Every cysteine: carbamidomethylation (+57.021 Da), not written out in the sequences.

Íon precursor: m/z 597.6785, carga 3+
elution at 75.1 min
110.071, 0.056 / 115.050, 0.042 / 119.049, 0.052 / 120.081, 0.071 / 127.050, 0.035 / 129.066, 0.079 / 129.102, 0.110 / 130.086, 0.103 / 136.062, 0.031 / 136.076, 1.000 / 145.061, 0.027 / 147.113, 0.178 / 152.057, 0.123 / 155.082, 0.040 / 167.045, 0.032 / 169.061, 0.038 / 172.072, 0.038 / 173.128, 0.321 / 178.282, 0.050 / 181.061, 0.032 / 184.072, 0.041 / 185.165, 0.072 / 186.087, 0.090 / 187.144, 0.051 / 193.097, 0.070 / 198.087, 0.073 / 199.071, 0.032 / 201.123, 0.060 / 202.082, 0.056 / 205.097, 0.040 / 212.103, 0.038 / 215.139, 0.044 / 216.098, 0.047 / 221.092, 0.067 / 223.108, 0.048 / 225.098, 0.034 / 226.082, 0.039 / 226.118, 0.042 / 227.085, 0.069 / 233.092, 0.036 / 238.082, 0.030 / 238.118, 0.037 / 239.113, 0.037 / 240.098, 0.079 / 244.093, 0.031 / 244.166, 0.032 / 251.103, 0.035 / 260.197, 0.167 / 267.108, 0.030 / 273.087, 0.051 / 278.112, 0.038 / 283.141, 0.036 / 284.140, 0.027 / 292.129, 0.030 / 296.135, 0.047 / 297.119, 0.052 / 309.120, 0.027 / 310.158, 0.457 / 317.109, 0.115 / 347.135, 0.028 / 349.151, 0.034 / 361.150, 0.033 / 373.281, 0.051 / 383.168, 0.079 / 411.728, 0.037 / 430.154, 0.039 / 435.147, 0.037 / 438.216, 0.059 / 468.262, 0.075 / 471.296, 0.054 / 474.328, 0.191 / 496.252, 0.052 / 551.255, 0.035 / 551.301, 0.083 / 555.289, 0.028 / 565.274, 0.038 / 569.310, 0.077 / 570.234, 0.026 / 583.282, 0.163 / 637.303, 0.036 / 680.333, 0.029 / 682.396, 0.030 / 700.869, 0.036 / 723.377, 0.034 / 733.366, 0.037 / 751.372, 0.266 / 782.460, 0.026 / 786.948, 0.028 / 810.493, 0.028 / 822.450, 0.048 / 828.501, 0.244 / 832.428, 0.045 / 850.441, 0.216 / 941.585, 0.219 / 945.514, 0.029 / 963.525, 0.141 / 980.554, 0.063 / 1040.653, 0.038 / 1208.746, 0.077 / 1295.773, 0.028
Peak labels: y1 147.113, y2 260.197, y3 373.281, y3++ 187.144, y4 474.328, y5 828.501, y6 941.585, y6++ 471.296, y7 1040.653, y9 1208.746, y10 1295.773, b2 201.123, b5 496.252, b6 583.282, b7 680.333, b8 751.372, b9 850.441, b10 963.525, y1-H2O 129.102, y1-NH3 130.086, y5-H2O 810.493, y13-H2O++ 786.948, b6-H2O 565.274, b6-H2O++ 283.141, b8-H2O 733.366, b9-H2O 832.428, b10-H2O 945.514, b12-H2O++ 700.869, a2 173.128, a6 555.289, a8 723.377, a9 822.450, GTH internal 296.135, GTHS internal 383.168, LK[+226.0776]T-H2O internal 551.301, LK[+226.0776]T internal 569.310, LK[+226.0776]TI internal 682.396, imm(H) 110.071
Best match: SLGTHSPAVLK[+226.0776]TIIK
Confidence: strong, 90%
Alternative assignments: none
Elemental formula: C81H139N21O22S | Monoisotopic mass: 1790.0124 Da | Precursor error: +0.7 ppm | Matched intensity: 45% | Cleavages seen: 11 of 14 | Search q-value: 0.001 | Protein match: Proliferation marker protein Ki-67 (Mki67, E9PVX6) | Measured neutral mass: 1790.014 Da | Order not fixed by the main ion series: S1-L2, G3-H5

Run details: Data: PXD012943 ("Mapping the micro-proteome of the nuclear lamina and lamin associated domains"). organism=Mus musculus. Proximity labelling (BioID with BioSITe peptide enrichment) in mouse fibroblasts maps proteins at the nuclear lamina and lamin-associated domains (LADs). Cells expressing BirA-m6A-tracer with DD-Dam-LMNB1 were grown with or without shield-1 ligand, and compared with LAP2β-BioID and BirA-m6A-tracer-only controls. The enzyme used for digestion was trypsin. For these measurements the instrument was LTQ Orbitrap and fragmentation was done by HCD.